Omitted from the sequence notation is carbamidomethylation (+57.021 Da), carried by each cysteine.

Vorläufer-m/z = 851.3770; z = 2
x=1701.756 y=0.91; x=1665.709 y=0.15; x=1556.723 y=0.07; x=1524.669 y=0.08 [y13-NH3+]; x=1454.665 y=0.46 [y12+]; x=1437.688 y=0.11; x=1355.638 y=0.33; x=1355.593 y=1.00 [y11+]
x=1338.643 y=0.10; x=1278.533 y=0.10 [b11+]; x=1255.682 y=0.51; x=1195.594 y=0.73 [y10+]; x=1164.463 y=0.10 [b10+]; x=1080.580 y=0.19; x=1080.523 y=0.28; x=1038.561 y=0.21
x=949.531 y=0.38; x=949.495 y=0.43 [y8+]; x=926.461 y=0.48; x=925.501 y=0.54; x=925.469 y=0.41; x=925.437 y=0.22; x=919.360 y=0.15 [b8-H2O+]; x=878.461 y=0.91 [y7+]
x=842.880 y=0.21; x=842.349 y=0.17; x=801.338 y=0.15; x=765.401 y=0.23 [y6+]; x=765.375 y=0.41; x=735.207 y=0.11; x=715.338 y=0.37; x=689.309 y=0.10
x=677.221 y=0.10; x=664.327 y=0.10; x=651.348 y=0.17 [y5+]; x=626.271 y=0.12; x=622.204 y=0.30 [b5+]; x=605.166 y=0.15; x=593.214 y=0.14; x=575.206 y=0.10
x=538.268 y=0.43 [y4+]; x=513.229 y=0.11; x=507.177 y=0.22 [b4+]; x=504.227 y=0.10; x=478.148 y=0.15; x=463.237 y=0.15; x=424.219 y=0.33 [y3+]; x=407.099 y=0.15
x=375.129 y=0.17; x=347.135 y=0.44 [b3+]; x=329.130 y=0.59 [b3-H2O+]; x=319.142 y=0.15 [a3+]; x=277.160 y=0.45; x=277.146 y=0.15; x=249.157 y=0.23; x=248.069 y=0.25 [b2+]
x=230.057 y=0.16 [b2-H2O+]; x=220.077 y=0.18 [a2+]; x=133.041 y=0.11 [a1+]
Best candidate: CSVCDMALNLNNYK [99%]
Molecular formula: C69H112N20O24S3
Monoisotopic mass: 1700.7320 Da
Bond coverage: 10 of 13
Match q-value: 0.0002

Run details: Origin (species): Fasciola hepatica. Extracellular vesicles from 5 h adult worm excretory-secretory culture, concentrated by gravity flow dialysis (1000 kDa) and 0.2 µm filtered; in-solution trypsin digestion, C18 stage tip, nanoLC-ESI-MS/MS on Orbitrap Fusion, Mascot/Scaffold search. Conditions of this sample: material: extracellular vesicles from excretory-secretory products; time: adult stage, 5 h culture; extract: gravity flow dialysis isolation. The enzyme used for digestion was trypsin.